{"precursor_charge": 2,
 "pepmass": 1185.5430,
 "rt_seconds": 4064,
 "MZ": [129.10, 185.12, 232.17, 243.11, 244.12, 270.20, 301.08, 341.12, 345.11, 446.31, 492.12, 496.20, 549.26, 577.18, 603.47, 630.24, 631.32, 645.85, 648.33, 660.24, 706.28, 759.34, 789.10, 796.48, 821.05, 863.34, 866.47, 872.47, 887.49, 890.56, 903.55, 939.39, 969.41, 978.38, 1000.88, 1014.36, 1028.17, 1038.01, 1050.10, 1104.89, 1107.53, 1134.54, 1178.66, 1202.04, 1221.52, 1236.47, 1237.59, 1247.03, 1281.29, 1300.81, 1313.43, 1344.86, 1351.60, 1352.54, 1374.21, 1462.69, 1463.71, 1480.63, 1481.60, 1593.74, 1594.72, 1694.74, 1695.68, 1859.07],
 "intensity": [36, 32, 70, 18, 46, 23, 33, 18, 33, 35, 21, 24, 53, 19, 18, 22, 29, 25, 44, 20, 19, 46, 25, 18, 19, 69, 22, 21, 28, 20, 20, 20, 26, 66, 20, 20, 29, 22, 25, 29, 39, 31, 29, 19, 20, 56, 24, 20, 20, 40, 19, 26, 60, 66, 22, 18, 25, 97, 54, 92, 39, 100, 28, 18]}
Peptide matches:
1. VLGENYTLEDEEDSQVCTIGR [99%]
Modified residues: none | Molecular formula: C98H156N26O40S | Theoretical neutral mass: 2369.0693 Da | Precursor mass error: +0.9 ppm | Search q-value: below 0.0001 | Stretches of unproven order: V1-G3, E4-Y6, S14-Q15, G20-R21
Fragment matches:
| m/z | ion |
|---|---|
| 185.12 | a(2) |
| 232.17 | y(2) |
| 270.20 | b(3) |
| 345.11 | y(3) |
| 446.31 | y(4) |
| 496.20 | b(5)-NH3 |
| 549.26 | y(5) |
| 631.32 | y(6)-NH3 |
| 648.33 | y(6) |
| 759.34 | b(7)-H2O |
| 863.34 | y(8) |
| 872.47 | b(8)-H2O |
| 890.56 | b(8) |
| 978.38 | y(9) |
| 1107.53 | y(10) |
| 1134.54 | b(10) |
| 1236.47 | y(11) |
| 1237.59 | y(11) isotope |
| 1351.60 | y(12) |
| 1462.69 | y(13)-H2O |
| 1480.63 | y(13) |
| 1481.60 | y(13) isotope |
| 1593.74 | y(14) |
| 1694.74 | y(15) |
| 1695.68 | y(15) isotope |

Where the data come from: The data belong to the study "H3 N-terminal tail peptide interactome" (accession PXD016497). Taxon: Xenopus laevis. Sample conditions: material: egg extract; extract: biotinylated H3.3 N-terminal tail peptide pull-down, streptavidin beads. Peptides were produced with trypsin as the protease. Spectra were acquired by HCD fragmentation; the instrument was Orbitrap Fusion. The fragment scans are low resolution (about ±0.5 m/z).